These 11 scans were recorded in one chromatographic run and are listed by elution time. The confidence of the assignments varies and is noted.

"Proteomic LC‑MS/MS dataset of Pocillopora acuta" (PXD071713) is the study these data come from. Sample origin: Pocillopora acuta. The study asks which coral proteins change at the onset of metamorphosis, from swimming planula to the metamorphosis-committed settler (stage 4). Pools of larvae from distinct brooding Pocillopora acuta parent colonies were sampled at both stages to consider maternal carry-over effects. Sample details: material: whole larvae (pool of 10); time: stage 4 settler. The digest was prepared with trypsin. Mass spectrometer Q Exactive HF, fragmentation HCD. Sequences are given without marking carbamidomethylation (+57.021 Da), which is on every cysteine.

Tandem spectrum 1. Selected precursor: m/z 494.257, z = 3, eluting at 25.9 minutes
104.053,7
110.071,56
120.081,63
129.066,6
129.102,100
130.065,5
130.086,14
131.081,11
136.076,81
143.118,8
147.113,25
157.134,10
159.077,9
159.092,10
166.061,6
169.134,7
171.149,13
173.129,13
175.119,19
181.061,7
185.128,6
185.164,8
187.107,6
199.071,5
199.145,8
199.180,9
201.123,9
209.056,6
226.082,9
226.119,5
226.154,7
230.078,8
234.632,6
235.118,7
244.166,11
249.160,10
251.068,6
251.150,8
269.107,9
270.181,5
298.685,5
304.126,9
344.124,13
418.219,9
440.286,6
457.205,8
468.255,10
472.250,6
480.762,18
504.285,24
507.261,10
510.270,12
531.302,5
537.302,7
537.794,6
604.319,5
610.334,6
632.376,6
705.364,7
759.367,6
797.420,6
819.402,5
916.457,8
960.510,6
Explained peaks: 104.05 imm(M); 129.10 y1-H2O; 130.09 y1-NH3; 136.08 imm(Y); 147.11 y1; 226.08 b2-H2O; 440.29 y4-CH4SO; 472.25 y8-NH3(2+); 480.76 y8(2+); 504.29 y4; 537.30 y9(2+); 632.38 y5; 960.51 y8
Possible peptides:
1) ENYLNDVKPM(ox)IK as its M+1 isotope (fair)
Precursor neutral mass: 1479.749 Da (M+1 peak)

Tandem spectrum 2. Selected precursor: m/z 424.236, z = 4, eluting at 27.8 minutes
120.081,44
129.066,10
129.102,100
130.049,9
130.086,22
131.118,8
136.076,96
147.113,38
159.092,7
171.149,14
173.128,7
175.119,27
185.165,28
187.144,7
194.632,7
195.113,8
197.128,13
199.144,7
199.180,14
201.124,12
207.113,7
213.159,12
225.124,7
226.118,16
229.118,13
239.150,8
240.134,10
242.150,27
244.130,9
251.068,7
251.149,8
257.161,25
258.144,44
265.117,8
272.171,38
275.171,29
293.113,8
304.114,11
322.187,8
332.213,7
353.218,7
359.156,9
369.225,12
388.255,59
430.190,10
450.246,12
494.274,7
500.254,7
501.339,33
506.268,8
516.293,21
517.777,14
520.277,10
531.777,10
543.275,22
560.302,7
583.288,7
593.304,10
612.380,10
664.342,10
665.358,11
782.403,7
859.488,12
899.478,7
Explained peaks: 129.10 y1-H2O; 130.09 y1-NH3; 136.08 imm(Y); 147.11 y1; 194.63 y3(2+); 226.12 b2-H2O; 244.13 b2; 257.16 y2-H2O; 258.14 y2-NH3; 275.17 y2; 359.16 b3; 388.26 y3; 430.19 b4; 450.25 b8(2+); 501.34 y4; 520.28 internal-KVEY; 531.78 b9(2+); 543.28 b5; 899.48 b8
Possible peptides:
1) DKDALKVEYEIIQK as its M+2 isotope (firm)
Matched intensity: 51%; Source protein: Uncharacterized protein (pdam_00001018, A0A3M6T619); Precursor neutral mass: 1692.915 Da (M+2 peak)

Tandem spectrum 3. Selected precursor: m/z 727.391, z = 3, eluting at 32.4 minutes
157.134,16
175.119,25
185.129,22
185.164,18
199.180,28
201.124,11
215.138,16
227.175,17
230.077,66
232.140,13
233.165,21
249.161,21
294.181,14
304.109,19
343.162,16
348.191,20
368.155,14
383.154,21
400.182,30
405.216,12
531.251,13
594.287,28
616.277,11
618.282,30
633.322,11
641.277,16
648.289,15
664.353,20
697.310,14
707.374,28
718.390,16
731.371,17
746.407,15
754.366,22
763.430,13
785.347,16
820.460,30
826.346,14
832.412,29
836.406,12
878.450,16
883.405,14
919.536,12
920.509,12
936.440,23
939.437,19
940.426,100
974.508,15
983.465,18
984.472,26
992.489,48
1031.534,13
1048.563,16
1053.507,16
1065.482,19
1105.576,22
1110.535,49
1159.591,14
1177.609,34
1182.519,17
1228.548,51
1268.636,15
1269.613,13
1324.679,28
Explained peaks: 201.12 b2; 294.18 y2; 405.22 y3-NH3; 594.29 y5; 707.37 y6; 820.46 y7; 1031.53 y9-NH3; 1048.56 y9; 1159.59 y10-H2O; 1177.61 y10; 1324.68 y11
Possible peptides:
1) ISGPDQKKFEEVLLGDQFK as its M+2 isotope (firm)
Matched intensity: 16%; Precursor neutral mass: 2179.151 Da (M+2 peak)

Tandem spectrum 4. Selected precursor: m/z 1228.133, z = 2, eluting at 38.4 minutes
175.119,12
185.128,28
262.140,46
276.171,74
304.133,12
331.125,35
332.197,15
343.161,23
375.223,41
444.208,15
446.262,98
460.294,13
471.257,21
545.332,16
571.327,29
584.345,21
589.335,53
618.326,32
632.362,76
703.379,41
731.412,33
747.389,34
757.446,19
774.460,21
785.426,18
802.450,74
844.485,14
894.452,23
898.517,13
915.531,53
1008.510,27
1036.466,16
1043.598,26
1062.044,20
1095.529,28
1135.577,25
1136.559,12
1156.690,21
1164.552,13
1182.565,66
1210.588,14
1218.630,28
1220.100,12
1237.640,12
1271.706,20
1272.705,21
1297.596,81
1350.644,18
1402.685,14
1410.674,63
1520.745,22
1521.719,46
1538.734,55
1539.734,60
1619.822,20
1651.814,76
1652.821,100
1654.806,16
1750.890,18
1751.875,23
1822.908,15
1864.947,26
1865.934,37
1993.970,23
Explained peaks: 185.13 b2; 262.14 y2; 276.17 internal-FK; 332.20 b3; 343.16 internal-ENV; 375.22 y3; 444.21 internal-QLDS; 446.26 y4; 460.29 b4; 471.26 internal-KENV; 545.33 y5; 571.33 b5-H2O; 589.34 b5; 632.36 y6; 703.38 b6; 747.39 y7; 785.43 b7-NH3; 802.45 b7; 894.45 y8; 898.52 b8-NH3; 915.53 b8; 1008.51 y9; 1043.60 b9; 1095.53 y10; 1156.69 b10; 1164.55 y11-H2O; 1182.57 y11; 1218.63 prec-NH3(2+); 1271.71 b11; 1272.71 b11 iso1; 1297.60 y12; 1410.67 y13; 1520.75 y14-H2O; 1521.72 y14-NH3; 1538.73 y14; 1539.73 y14 iso1; 1651.81 y15; 1652.82 y15 iso1; 1750.89 y16; 1864.95 y17; 1865.93 y17 iso1; 1993.97 y18
Possible peptides:
1) AIFKENVIQLDSSNFDSVALDK as its M+2 isotope (firm)
Matched intensity: 80%; Precursor neutral mass: 2454.251 Da (M+2 peak)

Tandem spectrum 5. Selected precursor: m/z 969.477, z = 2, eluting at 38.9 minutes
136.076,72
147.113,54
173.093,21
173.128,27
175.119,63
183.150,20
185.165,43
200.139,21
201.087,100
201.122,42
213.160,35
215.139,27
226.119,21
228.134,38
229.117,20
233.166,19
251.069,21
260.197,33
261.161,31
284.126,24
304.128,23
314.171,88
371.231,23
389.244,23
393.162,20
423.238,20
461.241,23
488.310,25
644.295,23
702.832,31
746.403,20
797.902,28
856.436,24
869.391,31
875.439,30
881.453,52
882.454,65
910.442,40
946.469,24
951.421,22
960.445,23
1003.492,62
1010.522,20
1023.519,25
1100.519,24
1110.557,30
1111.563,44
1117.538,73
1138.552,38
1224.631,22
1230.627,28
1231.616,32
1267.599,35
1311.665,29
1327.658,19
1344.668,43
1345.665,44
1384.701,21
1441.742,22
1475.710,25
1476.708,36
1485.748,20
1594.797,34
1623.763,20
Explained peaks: 147.11 y1; 173.09 a2; 201.09 b2; 260.20 y2; 314.17 b3; 371.23 y3-H2O; 389.24 y3; 393.16 internal-FMN; 461.24 b4; 488.31 y4; 746.40 y6; 875.44 y7; 946.47 y8; 1003.49 y9; 1100.52 y10-NH3; 1117.54 y10; 1230.63 y11; 1327.66 y12-NH3; 1344.67 y12; 1345.67 y12 iso1; 1475.71 y13; 1476.71 y13 iso1
Possible peptides:
1) AEIFMNLNGAEEEVEIK as its M+2 isotope (firm)
Matched intensity: 39%; Precursor neutral mass: 1936.939 Da (M+2 peak)

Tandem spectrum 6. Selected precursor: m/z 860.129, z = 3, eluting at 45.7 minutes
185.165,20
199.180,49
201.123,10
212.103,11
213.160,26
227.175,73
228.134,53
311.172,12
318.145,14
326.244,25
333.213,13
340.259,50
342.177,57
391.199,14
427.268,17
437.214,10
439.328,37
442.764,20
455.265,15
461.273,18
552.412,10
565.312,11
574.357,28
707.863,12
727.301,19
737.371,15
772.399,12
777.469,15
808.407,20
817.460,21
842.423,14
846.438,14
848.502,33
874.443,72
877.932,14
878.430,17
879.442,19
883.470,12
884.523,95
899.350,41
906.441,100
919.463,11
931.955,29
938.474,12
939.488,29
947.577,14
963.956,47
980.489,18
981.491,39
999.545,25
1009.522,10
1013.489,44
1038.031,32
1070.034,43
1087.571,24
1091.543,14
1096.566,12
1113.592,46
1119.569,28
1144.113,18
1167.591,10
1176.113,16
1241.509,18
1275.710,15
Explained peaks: 199.18 a2; 227.18 b2; 326.24 internal-IIV; 340.26 b3; 439.33 b4; 552.41 b5; 707.86 y11(2+); 874.44 y15-CH4SO(2+); 877.93 y14(2+); 878.43 y14(2+) iso1; 883.47 y7; 906.44 y15(2+); 931.96 y16-CH4SO(2+); 963.96 y16(2+); 981.49 y17-CH4SO(2+); 1013.49 y17(2+); 1038.03 y18-CH4SO(2+); 1070.03 y18(2+); 1087.57 y19-CH4SO(2+); 1119.57 y19(2+); 1144.11 y20-CH4SO(2+); 1167.59 y20-NH3(2+); 1176.11 y20(2+)
Possible peptides:
1) LIIVLVDGPQDRDM(ox)ISYTPLFR as its M+1 isotope (good)
Matched intensity: 47%; Source protein: Uncharacterized protein (pdam_00011689, A0A3M6URF6); Precursor neutral mass: 2577.365 Da (M+1 peak)

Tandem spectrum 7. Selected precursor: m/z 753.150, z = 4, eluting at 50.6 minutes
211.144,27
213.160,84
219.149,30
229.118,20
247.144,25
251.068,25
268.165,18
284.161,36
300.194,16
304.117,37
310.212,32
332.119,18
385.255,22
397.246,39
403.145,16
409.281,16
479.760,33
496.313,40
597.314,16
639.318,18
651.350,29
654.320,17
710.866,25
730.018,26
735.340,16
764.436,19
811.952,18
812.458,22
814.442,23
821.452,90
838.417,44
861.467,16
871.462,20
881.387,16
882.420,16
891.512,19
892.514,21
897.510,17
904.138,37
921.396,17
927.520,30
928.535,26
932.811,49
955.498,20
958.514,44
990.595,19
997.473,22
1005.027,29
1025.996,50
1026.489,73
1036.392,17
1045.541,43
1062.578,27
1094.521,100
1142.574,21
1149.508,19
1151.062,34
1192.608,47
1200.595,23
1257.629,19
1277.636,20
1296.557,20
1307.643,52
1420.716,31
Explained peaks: 213.16 b2; 229.12 internal-EV; 284.16 internal-VSP; 300.19 b3; 310.21 internal-PVL; 397.25 b4; 403.15 internal-GTED; 409.28 internal-PVLV; 479.76 y8(2+); 496.31 b5; 651.35 y5; 654.32 y11(2+); 710.87 y12(2+); 730.02 y19(3+); 764.44 y6; 821.45 y7; 838.42 y22(3+); 871.46 y23(3+); 882.42 y15(2+); 932.81 y25(3+); 958.51 y8; 997.47 y17(2+); 1026.00 y18(2+); 1026.49 y18(2+) iso1; 1045.54 y9; 1094.52 y19(2+); 1151.06 y20(2+); 1192.61 y10; 1200.60 y21(2+); 1307.64 y11; 1420.72 y12
Possible peptides:
1) IVSPVLVIHGTEDEVIDFSHGLAIYER as its M+1 isotope (firm)
Matched intensity: 62%; Precursor neutral mass: 3008.571 Da (M+1 peak)

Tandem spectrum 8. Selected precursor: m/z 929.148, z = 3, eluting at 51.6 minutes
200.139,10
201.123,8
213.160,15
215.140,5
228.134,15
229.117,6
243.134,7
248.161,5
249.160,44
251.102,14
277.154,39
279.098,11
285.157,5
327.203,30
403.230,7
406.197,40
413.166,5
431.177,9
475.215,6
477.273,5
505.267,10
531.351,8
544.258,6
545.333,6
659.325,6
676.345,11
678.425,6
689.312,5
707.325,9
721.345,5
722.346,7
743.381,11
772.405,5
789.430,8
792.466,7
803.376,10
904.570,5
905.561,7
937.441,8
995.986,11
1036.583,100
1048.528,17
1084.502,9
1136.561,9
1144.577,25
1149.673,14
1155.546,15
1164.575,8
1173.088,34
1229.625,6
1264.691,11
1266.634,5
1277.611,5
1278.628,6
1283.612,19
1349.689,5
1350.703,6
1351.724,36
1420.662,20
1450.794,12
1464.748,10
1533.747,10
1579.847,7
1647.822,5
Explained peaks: 213.16 b2; 285.16 internal-NLG; 327.20 b3; 403.23 y3; 722.35 y6; 937.44 y8; 995.99 y17(2+); 1084.50 y9; 1144.58 y20(2+); 1155.55 y10; 1164.58 y21-NH3(2+); 1173.09 y21(2+); 1229.63 y22(2+); 1283.61 y11; 1420.66 y12; 1533.75 y13
Possible peptides:
1) VLNLGPTVTNELLHQAFSQFGDVER as its M+1 isotope (firm)
Matched intensity: 28%; Precursor neutral mass: 2784.422 Da (M+1 peak)

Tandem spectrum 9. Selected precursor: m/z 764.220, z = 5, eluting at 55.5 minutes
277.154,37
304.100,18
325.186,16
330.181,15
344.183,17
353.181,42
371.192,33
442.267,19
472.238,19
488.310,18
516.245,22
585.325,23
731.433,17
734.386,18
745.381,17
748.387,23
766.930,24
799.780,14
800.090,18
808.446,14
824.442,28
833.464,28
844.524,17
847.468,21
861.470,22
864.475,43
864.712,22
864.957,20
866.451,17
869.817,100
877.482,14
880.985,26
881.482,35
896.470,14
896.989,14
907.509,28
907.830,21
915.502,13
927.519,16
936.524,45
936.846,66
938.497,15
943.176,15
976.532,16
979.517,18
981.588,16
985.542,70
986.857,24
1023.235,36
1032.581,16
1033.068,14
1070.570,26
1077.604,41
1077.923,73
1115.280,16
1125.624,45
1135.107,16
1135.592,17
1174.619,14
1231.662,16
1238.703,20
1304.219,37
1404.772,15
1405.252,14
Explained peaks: 277.15 internal-IY; 344.18 b3; 353.18 internal-LEQ-H2O; 371.19 internal-LEQ; 472.24 b4; 488.31 y4; 585.33 b5; 731.43 y6; 734.39 internal-PIKEHE; 748.39 b6; 766.93 y13(2+); 799.78 y20(3+); 824.44 y14(2+); 844.52 y7; 861.47 b7; 869.82 y22(3+); 880.99 y15(2+); 881.48 y15(2+) iso1; 907.51 y23(3+); 936.52 y24(3+); 981.59 y8; 985.54 y25(3+); 1023.24 y26(3+); 1070.57 y18(2+); 1077.60 y27(3+); 1115.28 y28(3+); 1125.62 y10; 1135.11 y19(2+); 1238.70 y11; 1304.22 y22(2+)
Possible peptides:
1) TLEQIYLFSLPIKEHEIIDFFLGSHLKDEVLK as its M+2 isotope (firm)
Matched intensity: 56%; Precursor neutral mass: 3816.064 Da (M+2 peak)

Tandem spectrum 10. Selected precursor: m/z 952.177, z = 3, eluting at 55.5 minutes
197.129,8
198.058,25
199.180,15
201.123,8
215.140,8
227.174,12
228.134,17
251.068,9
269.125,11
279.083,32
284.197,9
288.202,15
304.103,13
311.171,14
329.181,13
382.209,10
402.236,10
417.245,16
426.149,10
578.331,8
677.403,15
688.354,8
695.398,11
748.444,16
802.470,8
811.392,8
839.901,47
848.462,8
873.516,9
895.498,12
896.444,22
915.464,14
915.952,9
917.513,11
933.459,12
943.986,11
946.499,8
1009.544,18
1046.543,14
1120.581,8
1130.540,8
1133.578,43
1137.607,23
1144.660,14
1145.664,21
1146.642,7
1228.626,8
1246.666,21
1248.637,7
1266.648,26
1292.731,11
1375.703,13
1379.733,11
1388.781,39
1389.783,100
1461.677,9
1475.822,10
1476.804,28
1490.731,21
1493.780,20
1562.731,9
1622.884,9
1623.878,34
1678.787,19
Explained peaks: 228.13 b2; 269.13 internal-PGN; 284.20 internal-VIA; 288.20 y2; 311.17 b3-H2O; 329.18 b3; 382.21 b4-H2O; 417.25 y3; 578.33 internal-PGNPVI; 677.40 y5; 748.44 y6; 895.50 y7; 1009.54 y8; 1120.58 y9-NH3; 1137.61 y9; 1248.64 y10-H2O; 1266.65 y10; 1379.73 y11; 1493.78 y12
Possible peptides:
1) LNTAPGNPVIAAQINLEQNFAFIELR as its M+1 isotope (fair)
Precursor neutral mass: 2853.509 Da (M+1 peak)

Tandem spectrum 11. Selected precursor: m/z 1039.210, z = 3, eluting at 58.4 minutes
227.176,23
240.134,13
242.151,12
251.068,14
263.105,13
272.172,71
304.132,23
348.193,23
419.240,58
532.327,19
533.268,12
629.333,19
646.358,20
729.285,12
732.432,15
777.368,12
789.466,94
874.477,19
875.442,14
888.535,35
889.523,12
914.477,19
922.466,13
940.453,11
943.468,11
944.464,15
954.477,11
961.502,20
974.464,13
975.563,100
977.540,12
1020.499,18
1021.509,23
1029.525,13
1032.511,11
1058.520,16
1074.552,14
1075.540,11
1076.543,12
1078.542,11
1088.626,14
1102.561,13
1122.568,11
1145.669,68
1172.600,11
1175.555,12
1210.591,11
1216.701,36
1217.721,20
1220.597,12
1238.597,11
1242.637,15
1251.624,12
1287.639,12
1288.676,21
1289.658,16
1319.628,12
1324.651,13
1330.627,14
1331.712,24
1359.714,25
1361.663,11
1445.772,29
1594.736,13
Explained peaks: no ion series assigned
Possible peptides: unknown
Precursor neutral mass: 3114.608 Da